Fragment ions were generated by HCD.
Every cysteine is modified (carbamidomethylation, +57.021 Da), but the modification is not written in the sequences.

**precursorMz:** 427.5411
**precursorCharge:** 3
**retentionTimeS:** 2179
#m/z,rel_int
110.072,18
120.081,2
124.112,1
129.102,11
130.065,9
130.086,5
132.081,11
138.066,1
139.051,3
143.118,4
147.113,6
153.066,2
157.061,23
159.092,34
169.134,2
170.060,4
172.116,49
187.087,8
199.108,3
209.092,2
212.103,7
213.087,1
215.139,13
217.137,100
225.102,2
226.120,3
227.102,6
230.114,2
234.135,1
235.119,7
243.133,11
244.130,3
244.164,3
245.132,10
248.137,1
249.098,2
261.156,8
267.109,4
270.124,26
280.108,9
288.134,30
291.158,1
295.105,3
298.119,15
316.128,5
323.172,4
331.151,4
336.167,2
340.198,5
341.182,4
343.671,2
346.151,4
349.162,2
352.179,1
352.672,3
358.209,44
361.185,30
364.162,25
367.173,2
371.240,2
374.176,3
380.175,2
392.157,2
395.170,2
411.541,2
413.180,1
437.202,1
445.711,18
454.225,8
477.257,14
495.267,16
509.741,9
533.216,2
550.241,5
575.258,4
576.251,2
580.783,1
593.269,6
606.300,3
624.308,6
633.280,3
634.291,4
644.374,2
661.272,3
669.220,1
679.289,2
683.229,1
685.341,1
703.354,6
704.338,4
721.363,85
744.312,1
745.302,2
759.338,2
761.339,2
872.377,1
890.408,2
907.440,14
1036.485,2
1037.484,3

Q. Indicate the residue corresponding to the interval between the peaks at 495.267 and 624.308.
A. Peak-to-peak difference 129.041; matches glutamate (E), residue mass 129.043.

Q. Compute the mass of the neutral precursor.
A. Applying (m/z − 1.00728) × 3 yields 1279.601 Da.

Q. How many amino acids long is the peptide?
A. Number of residues: 10.

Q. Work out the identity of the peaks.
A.
147.113 y1
261.156 y2
358.209 y3
495.267 y4
248.137 y4++
624.308 y5
721.363 y6
361.185 y6++
907.440 y7
454.225 y7++
1036.485 y8
245.132 b2
374.176 b3
129.102 y1-H2O
130.086 y1-NH3
244.130 y2-NH3
340.198 y3-H2O
341.182 y3-NH3
477.257 y4-H2O
606.300 y5-H2O
703.354 y6-H2O
704.338 y6-NH3
352.179 y6-H2O++
352.672 y6-NH3++
890.408 y7-NH3
445.711 y7-NH3++
509.741 y8-H2O++
217.137 a2
199.108 int. PE-CO
209.092 int. PE-H2O
212.103 int. PN
215.139 int. IE-CO
227.102 int. PE
235.119 int. HP
243.133 int. IE
249.098 int. EH-H2O
267.109 int. EH
288.134 int. EW-CO
298.119 int. EW-H2O
316.128 int. EW
346.151 int. PEH-H2O
349.162 int. HPN
364.162 int. PEH
395.170 int. EWP-H2O
413.180 int. EWP
550.241 int. WPEH
575.258 int. PEHPN
110.072 imm(H)
159.092 imm(W)

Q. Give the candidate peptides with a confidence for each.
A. MIEWPEHPNK
P(correct): 99%